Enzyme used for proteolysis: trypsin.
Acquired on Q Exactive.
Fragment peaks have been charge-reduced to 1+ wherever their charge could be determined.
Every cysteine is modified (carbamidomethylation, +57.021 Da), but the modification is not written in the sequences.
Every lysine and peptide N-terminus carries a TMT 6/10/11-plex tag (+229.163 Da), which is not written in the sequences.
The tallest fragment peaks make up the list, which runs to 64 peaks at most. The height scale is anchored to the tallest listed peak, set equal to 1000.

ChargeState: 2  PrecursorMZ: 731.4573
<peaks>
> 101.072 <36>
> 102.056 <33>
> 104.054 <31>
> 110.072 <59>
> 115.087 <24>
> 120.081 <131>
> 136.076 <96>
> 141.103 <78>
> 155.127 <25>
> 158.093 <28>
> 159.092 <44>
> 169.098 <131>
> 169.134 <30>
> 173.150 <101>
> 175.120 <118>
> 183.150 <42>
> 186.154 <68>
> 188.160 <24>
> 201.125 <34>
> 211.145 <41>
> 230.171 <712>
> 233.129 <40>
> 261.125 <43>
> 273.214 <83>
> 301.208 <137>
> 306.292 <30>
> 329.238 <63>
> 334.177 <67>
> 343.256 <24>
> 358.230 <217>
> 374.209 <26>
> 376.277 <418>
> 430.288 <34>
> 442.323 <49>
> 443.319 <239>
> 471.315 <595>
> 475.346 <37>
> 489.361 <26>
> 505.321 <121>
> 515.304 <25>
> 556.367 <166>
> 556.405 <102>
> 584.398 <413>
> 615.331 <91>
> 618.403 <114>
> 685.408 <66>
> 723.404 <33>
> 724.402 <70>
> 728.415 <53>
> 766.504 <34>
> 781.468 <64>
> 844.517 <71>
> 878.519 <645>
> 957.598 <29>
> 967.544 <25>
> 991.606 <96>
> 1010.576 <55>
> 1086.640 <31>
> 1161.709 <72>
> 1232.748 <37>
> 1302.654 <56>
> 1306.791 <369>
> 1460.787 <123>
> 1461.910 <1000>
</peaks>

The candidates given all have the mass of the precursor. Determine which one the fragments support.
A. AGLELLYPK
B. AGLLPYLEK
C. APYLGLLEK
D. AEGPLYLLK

Candidate B, AGLLPYLEK.

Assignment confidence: very strong
Ion assignments: 102.06 immonium E | 136.08 immonium Y | 183.15 internal-LP-CO | 211.15 internal-LP | 230.17 whole tag | 233.13 internal-PY-CO | 261.13 internal-PY | 273.21 a1 | 301.21 b1 | 358.23 b2 | 374.21 internal-LPY | 376.28 y1 | 443.32 a3 | 471.32 b3 | 505.32 y2 | 556.41 a4 | 584.40 b4 | 618.40 y3 | 781.47 y4 | 844.52 b6 | 878.52 y5 | 957.60 b7 | 991.61 y6 | 1086.64 b8 | 1161.71 y8 | 1461.91 precursor